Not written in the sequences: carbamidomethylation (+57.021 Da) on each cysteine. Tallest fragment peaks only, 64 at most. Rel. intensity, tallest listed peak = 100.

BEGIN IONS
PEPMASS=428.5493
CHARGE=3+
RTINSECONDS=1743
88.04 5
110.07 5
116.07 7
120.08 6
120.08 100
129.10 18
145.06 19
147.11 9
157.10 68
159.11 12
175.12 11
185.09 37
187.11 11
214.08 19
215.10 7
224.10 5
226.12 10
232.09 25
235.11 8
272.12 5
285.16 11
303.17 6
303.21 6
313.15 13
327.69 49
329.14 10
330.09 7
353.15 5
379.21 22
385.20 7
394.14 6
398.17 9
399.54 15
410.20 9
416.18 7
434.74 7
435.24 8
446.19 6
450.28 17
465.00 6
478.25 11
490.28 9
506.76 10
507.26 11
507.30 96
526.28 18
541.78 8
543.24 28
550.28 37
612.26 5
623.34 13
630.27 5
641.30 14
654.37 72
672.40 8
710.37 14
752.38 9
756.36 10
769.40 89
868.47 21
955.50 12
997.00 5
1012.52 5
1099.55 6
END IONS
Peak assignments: 147.11: y1; 303.21: y2; 450.28: y3; 507.30: y4; 654.37: y5; 327.69: y5++; 769.40: y6; 385.20: y6++; 868.47: y7; 434.74: y7++; 955.50: y8; 478.25: y8++; 1012.52: y9; 506.76: y9++; 1099.55: y10; 550.28: y10++; 399.54: y11+++; 185.09: b2; 272.12: b3; 329.14: b4; 416.18: b5; 630.27: b7; 129.10: y1-H2O; 490.28: y4-NH3; 398.17: b5-H2O; 612.26: b7-H2O; 157.10: a2; 145.06: int SG; 159.11: int SV-CO; 187.11: int SV; 214.08: int SGS-H2O; 215.10: int VD; 232.09: int SGS; 543.24: int PSGSVD; 88.04: immonium D; 120.08: immonium F; 435.24: y7++ isotope; 507.26: y9++ isotope
Best candidate: SPSGSVDFGFRK
Certainty: 99%
Modified residues: none; Calculated monoisotopic mass: 1282.6306 Da; Explained intensity: 79%; Bond coverage: 11 of 11; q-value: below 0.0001; Observed mass: 1282.626 Da

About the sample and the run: The sample was sourced from Prevotella intermedia ATCC 25611 = DSM 20706. Recorded for this sample: strain: ATCC 25611. The proteins were cleaved with trypsin. Mass spectrometer used: Orbitrap Fusion Lumos.